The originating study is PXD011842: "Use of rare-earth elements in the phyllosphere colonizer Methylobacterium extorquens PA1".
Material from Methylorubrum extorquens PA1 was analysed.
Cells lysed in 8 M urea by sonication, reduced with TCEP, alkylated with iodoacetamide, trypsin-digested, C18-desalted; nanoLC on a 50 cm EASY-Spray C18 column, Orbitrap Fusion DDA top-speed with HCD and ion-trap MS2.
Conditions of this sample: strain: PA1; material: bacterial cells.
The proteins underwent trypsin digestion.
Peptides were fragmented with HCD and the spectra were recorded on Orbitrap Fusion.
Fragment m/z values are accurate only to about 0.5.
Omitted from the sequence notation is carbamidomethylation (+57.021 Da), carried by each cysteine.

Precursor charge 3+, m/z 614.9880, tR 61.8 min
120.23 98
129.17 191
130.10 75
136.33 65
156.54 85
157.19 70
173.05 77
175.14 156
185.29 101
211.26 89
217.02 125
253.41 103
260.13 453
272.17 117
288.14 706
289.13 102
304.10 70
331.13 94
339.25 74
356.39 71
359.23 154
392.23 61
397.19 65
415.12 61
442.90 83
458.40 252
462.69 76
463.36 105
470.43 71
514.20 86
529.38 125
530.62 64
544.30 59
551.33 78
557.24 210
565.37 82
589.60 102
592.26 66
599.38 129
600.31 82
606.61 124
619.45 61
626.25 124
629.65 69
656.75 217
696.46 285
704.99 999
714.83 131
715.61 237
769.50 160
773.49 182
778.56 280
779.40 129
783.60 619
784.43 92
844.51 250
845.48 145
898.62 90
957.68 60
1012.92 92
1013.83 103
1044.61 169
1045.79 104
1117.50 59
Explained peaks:
y1 +R 175.14
y4 +GLI 458.40
y5 +V 557.24
y7 +PE 783.60
y7(2+) 392.23
y8 +D 898.62
y11(2+) +GKN 599.38
y12(2+) +N 656.75
y13(2+) +P 704.99
y13(3+) 470.43
y1-H2O 157.19
b4-H2O 514.20
a2 260.13
y2 or b2 288.14
b14-H2O(2+) or y14-H2O(2+) 769.50
b14(2+) or y14(2+) 778.56
immonium F 120.23
y7 13C 784.43
Peptide candidates:
1. TWFPNGKNDPEVGLIR, probability 99%
Mods: none; Error: -0.1 ppm; Intensity explained: 49%; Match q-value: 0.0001; Neutral mass: 1841.942 Da; Stretches of unproven order: T1-F3, G6-N8, P10-E11, G13-I15